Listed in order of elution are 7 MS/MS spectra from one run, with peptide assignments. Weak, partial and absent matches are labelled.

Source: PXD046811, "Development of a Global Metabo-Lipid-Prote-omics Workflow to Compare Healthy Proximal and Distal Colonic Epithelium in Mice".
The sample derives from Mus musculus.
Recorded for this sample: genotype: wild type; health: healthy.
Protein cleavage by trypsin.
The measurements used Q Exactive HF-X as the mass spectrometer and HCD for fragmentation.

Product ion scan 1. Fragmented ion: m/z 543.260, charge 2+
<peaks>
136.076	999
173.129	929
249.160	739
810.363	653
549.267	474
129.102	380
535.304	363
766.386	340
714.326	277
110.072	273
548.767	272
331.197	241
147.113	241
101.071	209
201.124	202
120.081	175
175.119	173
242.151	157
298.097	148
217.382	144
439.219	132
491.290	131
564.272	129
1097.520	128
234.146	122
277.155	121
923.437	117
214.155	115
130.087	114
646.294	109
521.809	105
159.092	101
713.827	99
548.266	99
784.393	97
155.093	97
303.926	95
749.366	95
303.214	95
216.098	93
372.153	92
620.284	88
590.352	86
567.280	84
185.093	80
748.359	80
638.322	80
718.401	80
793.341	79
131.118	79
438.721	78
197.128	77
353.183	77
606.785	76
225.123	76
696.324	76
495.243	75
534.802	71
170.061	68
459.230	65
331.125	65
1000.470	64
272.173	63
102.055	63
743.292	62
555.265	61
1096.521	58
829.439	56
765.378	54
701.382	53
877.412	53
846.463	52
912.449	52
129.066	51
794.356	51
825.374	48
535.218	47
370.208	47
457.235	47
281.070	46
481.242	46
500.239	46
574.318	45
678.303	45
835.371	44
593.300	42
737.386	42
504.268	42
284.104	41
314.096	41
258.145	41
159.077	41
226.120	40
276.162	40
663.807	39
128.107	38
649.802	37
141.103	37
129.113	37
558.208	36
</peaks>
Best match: QPDHGQFTR
Assignment confidence: 45%
Also possible: another sequence or form - 55%
Precursor neutral mass: 1084.505 Da
Interpreted peaks: 175.119 = y1+, 276.162 = y2+, 226.120 = b2+, 535.218 = b5+, 810.363 = b7+, 793.341 = b7-NH3+, 101.071 = a1+, 110.072 = immonium H, 120.081 = immonium F, 129.113 = immonium R

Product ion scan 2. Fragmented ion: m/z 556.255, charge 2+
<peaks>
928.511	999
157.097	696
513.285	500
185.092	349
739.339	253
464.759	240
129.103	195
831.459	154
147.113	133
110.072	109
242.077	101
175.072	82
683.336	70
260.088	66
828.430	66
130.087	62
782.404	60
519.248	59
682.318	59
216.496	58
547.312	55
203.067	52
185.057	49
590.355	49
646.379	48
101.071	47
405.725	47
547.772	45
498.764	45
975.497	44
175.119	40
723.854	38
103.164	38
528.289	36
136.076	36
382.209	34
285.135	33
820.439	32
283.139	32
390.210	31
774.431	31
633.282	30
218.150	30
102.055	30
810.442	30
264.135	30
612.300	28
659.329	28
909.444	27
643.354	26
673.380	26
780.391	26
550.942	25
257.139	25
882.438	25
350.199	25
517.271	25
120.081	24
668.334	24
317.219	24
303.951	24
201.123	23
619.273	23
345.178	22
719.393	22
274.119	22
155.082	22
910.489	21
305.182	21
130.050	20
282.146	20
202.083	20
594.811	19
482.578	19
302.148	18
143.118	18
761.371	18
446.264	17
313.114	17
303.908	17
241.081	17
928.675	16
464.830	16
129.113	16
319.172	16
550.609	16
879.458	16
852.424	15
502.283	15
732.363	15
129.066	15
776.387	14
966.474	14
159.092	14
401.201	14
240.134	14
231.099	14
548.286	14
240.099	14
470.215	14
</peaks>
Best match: DSGLGYEASGR
Assignment confidence: 90%
Chemical formula: C45H70N14O19
Theoretical neutral mass: 1110.4942 Da
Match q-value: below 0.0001
Taxon: Mus musculus
Precursor neutral mass: 1110.495 Da
Interpreted peaks: 175.119 = y1+, 319.172 = y3+, 390.210 = y4+, 519.248 = y5+, 682.318 = y6+, 739.339 = y7+, 852.424 = y8+, 909.444 = y9+, 203.067 = b2+, 260.088 = b3+, 302.148 = y3-NH3+, 185.057 = b2-H2O+, 242.077 = b3-H2O+, 175.072 = a2+, 102.055 = immonium E, 129.113 = immonium R, 136.076 = immonium Y
Apparently also in the isolation window: SPPGQVTEAVK (2+, m/z 556.80): 147.113 = y1+, 185.092 = b2+, 282.146 = b3+, 317.219 = y3+, 446.264 = y4+, 547.312 = y5+, 646.379 = y6+, 831.459 = y8+, 928.511 = y9+

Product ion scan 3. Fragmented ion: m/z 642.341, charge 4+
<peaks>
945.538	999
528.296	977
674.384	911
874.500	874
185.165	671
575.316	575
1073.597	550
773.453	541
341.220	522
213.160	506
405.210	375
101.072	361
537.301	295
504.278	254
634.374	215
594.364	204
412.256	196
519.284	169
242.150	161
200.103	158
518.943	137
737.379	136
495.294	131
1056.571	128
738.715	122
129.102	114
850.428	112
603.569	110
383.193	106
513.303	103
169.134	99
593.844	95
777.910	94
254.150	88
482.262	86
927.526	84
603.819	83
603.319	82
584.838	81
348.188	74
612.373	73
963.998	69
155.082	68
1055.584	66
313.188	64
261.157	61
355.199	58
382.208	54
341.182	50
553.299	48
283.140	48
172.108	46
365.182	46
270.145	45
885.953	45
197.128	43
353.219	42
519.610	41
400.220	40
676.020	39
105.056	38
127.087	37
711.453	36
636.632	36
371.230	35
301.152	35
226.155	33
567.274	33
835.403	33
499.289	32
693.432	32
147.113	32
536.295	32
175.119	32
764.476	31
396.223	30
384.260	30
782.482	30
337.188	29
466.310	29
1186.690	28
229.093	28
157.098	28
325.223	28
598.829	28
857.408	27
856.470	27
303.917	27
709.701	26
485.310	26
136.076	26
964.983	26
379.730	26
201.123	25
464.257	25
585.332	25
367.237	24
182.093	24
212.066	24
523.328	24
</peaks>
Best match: VGPVSTVGVTDPKEEPTDASSLKPR
Assignment confidence: 90%
Chemical formula: C110H184N30O40
Theoretical neutral mass: 2565.3286 Da
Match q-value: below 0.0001
Precursor neutral mass: 2565.335 Da
Interpreted peaks: 175.119 = y1+, 379.730 = y7++, 536.295 = y10++, 777.910 = y14++, 518.943 = y14+++, 885.953 = y16++, 963.998 = y18++, 676.020 = y19+++, 709.701 = y20+++, 738.715 = y21+++, 603.319 = y23++++, 157.098 = b2+, 254.150 = b3+, 353.219 = b4+, 129.102 = a2+, 226.155 = a3+, 325.223 = a4+, 603.569 = y23++++ isotope, 603.819 = y23++++ 2nd isotope

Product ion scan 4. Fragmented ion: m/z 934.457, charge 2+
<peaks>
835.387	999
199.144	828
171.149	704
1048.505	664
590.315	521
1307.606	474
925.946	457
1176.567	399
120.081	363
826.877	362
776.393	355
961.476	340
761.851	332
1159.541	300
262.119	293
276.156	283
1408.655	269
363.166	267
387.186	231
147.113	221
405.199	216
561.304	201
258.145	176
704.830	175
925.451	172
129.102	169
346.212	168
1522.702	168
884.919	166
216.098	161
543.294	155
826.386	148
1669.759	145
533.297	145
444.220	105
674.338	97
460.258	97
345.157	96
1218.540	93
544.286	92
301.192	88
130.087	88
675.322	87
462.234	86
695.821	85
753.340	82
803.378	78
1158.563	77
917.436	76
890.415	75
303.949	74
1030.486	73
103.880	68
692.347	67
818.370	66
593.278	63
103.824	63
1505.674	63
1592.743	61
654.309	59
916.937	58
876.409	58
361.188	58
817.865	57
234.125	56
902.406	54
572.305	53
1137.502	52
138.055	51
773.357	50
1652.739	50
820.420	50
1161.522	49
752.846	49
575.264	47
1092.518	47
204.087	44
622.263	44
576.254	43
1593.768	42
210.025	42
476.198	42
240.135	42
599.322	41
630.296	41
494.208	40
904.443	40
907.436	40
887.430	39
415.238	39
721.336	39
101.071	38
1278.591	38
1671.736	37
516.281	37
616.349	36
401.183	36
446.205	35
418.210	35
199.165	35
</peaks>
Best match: VVFNTMQSGQWGKEEK
Assignment confidence: 99%
Chemical formula: C82H126N22O26S
Theoretical neutral mass: 1866.8934 Da
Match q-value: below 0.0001
Taxon: Mus musculus
Precursor neutral mass: 1866.899 Da
Interpreted peaks: 147.113 = y1+, 276.156 = y2+, 405.199 = y3+, 533.297 = y4+, 590.315 = y5+, 776.393 = y6+, 961.476 = y8+, 1048.505 = y9+, 1176.567 = y10+, 1307.606 = y11+, 654.309 = y11++, 1408.655 = y12+, 704.830 = y12++, 1522.702 = y13+, 761.851 = y13++, 1669.759 = y14+, 835.387 = y14++, 884.919 = y15++, 199.144 = b2+, 346.212 = b3+, 460.258 = b4+, 561.304 = b5+, 692.347 = b6+, 907.436 = b8+, 1092.518 = b10+, 1278.591 = b11+, 1592.743 = b14+, 129.102 = y1-H2O+, 130.087 = y1-NH3+, 258.145 = y2-H2O+, 387.186 = y3-H2O+, 572.305 = y5-H2O+, 887.430 = y7-NH3+, 1030.486 = y9-H2O+, 1158.563 = y10-H2O+, 1159.541 = y10-NH3+, 695.821 = y12-H2O++, 1505.674 = y13-NH3+, 752.846 = y13-H2O++, 753.340 = y13-NH3++, 1652.739 = y14-NH3+, 826.386 = y14-H2O++, 826.877 = y14-NH3++, 876.409 = y15-NH3++, 543.294 = b5-H2O+, 674.338 = b6-H2O+, 675.322 = b6-NH3+, 803.378 = b7-NH3+, 890.415 = b8-NH3+, 171.149 = a2+, 925.451 = precursor-H2O++, 925.946 = precursor-NH3++, 216.098 = int. NT, 234.125 = int. FN-CO, 262.119 = int. FN, 345.157 = int. FNT-H2O, 361.188 = int. VFN, 363.166 = int. FNT, 462.234 = int. VFNT, 494.208 = int. FNTM, 101.071 = immonium Q, 120.081 = immonium F

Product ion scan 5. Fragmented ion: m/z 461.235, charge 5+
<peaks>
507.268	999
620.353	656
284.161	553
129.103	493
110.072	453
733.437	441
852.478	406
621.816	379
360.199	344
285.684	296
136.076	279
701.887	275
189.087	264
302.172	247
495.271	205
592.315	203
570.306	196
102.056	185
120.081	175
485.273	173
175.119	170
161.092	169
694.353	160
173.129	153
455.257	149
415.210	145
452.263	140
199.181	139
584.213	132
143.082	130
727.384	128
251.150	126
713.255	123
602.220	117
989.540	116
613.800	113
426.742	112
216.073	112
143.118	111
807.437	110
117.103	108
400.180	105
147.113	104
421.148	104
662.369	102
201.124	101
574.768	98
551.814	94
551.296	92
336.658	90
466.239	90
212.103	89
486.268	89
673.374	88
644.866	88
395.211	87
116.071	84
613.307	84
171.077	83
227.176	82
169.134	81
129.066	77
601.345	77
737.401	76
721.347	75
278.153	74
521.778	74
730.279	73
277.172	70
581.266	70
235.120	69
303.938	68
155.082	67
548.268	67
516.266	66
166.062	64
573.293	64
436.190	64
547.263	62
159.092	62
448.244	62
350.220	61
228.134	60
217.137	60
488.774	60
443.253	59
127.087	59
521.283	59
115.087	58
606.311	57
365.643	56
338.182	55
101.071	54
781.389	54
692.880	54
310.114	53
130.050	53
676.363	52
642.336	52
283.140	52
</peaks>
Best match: VQGHDYEAGGSVIHPLNLHMK
Assignment confidence: 99%
Chemical formula: C101H156N30O30S
Theoretical neutral mass: 2301.1324 Da
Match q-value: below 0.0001
Taxon: Mus musculus
Precursor neutral mass: 2301.139 Da
Interpreted peaks: 147.113 = y1+, 278.153 = y2+, 415.210 = y3+, 642.336 = y5+, 852.478 = y7+, 426.742 = y7++, 989.540 = y8+, 495.271 = y8++, 551.814 = y9++, 601.345 = y10++, 644.866 = y11++, 673.374 = y12++, 701.887 = y13++, 737.401 = y14++, 228.134 = b2+, 129.103 = y1-H2O+, 692.880 = y13-H2O++, 101.071 = immonium Q, 102.056 = immonium E, 110.072 = immonium H, 136.076 = immonium Y
Apparently also in the isolation window: LKNEIPNSHILDQYR (4+, m/z 460.75): 175.119 = y1+, 338.182 = y2+, 466.239 = y3+, 485.273 = b4+, 581.266 = y4+, 694.353 = y5+, 807.437 = y6+

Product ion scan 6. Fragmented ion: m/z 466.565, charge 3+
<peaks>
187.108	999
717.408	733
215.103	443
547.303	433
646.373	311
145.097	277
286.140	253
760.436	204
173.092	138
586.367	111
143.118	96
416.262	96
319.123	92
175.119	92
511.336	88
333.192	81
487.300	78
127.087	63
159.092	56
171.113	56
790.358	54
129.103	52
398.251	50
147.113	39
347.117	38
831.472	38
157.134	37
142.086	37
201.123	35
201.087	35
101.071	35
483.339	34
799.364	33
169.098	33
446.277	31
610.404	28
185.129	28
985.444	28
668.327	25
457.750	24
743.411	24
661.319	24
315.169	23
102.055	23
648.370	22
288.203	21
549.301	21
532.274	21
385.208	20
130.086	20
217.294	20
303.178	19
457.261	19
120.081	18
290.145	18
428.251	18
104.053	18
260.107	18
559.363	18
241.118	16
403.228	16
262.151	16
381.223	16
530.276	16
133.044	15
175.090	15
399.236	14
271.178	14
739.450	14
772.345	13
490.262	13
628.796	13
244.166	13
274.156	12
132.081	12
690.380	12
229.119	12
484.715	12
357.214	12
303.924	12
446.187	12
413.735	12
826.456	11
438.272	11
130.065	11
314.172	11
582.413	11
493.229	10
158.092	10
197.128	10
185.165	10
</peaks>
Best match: LAEVWMDDYKK
Assignment confidence: 90%
Chemical formula: C64H96N14O19S
Theoretical neutral mass: 1396.6697 Da
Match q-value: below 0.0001
Taxon: Mus musculus
Precursor neutral mass: 1396.673 Da
Interpreted peaks: 147.113 = y1+, 438.272 = y3+, 668.327 = y5+, 799.364 = y6+, 985.444 = y7+, 493.229 = y7++, 185.129 = b2+, 314.172 = b3+, 129.103 = y1-H2O+, 130.086 = y1-NH3+, 484.715 = y7-NH3++, 157.134 = a2+, 102.055 = immonium E, 104.053 = immonium M, 159.092 = immonium W
Apparently also in the isolation window: RIQLVEEELDR (3+, m/z 467.26): 175.119 = y1+, 290.145 = y2+, 398.251 = b3+, 403.228 = y3+, 511.336 = b4+, 532.274 = y4+, 610.404 = b5+, 661.319 = y5+, 739.450 = b6+, 790.358 = y6+

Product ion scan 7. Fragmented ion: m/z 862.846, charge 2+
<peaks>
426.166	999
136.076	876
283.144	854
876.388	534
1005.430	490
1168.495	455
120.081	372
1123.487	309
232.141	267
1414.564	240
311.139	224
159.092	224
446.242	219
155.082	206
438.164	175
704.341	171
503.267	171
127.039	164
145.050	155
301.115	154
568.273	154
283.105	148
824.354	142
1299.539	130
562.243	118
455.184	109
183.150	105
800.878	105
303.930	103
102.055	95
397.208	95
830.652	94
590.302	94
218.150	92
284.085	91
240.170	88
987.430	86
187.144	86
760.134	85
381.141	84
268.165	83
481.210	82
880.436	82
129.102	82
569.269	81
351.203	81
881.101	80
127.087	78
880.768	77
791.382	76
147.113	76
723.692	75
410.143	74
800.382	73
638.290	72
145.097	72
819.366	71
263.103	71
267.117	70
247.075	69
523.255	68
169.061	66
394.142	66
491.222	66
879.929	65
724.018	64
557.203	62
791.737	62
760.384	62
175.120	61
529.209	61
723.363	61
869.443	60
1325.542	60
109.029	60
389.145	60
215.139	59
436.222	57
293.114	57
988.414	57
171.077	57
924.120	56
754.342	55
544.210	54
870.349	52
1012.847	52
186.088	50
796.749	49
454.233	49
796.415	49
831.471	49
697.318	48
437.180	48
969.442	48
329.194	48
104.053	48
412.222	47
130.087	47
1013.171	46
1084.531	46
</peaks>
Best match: YFDMYEGDNSGPMAK
Assignment confidence: 90%
Chemical formula: C75H105N17O26S2
Theoretical neutral mass: 1723.6858 Da
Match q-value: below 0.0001
Taxon: Mus musculus
Precursor neutral mass: 1723.677 Da
Interpreted peaks: 147.113 = y1+, 218.150 = y2+, 446.242 = y4+, 503.267 = y5+, 590.302 = y6+, 704.341 = y7+, 819.366 = y8+, 876.388 = y9+, 1005.430 = y10+, 1168.495 = y11+, 1299.539 = y12+, 1414.564 = y13+, 311.139 = b2+, 426.166 = b3+, 557.203 = b4+, 129.102 = y1-H2O+, 130.087 = y1-NH3+, 987.430 = y10-H2O+, 988.414 = y10-NH3+, 283.144 = a2+, 529.209 = a4+, 127.087 = int. GP-CO, 155.082 = int. GP, 247.075 = int. DM, 263.103 = int. FD, 293.114 = int. YE, 394.142 = int. FDM, 102.055 = immonium E, 104.053 = immonium M, 120.081 = immonium F, 136.076 = immonium Y